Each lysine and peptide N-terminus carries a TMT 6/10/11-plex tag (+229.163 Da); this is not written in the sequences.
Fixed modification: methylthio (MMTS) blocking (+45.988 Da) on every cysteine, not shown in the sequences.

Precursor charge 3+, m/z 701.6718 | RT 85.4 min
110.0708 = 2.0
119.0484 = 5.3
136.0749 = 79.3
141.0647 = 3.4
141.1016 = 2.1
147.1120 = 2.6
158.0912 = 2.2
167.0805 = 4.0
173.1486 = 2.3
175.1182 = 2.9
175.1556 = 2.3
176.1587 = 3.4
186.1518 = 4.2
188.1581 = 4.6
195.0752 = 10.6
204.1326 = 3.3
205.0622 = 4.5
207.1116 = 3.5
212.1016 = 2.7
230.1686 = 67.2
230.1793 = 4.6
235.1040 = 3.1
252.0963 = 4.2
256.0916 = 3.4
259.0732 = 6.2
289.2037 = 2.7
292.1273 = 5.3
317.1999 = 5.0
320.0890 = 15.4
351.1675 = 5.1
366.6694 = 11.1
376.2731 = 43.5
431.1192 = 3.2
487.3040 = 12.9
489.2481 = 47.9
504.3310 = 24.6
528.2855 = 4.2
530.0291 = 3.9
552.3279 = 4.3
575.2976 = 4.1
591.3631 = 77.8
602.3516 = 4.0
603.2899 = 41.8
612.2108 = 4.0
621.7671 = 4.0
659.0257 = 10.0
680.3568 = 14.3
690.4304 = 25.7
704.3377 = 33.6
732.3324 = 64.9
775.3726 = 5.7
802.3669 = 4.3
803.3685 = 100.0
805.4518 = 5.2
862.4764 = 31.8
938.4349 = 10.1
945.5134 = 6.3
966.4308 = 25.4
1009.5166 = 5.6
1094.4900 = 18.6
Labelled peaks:
y1 +K	376.2731
y2 +Q	504.3310
y3 +S	591.3631
y4 +V	690.4304
y5 +D	805.4518
y6 +G	862.4764
y7 +M[Oxidation]	1009.5166
b1 +S	317.1999
b3 +GD	489.2481
b4 +N	603.2899
b5 +E	732.3324
b6 +A	803.3685
b7 +Y	966.4308
b8 +Q	1094.4900
y2-17	487.3040
y7-64	945.5134
a1	289.2037
a4	575.2976
a5	704.3377
a6	775.3726
a7	938.4349
int(M[Oxidation]G)	205.0622
int(AY-28)	207.1116
int(AY)	235.1040
int(YQ)	292.1273
int(M[Oxidation]GD)	320.0890
Y immonium	136.0749
cleaved tag	230.1686
Leading candidate: SGDNEAYQM[Oxidation]GDVSQK
Estimated confidence: 99%
Chemical formula: C81[13C]8H141N21[15N]2O33S
Precursor mass error: -2.7 ppm
Matched intensity: 84%
Cleavages seen: 13 of 14
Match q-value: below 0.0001
Species: Rattus norvegicus
Neutral mass: 2101.994 Da

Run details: The study covers Mus musculus and Rattus norvegicus. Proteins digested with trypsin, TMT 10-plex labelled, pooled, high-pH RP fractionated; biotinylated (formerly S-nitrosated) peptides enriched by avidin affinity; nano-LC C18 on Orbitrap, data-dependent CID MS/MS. Digestion protease: trypsin. Mass spectrometer used: Q Exactive HF.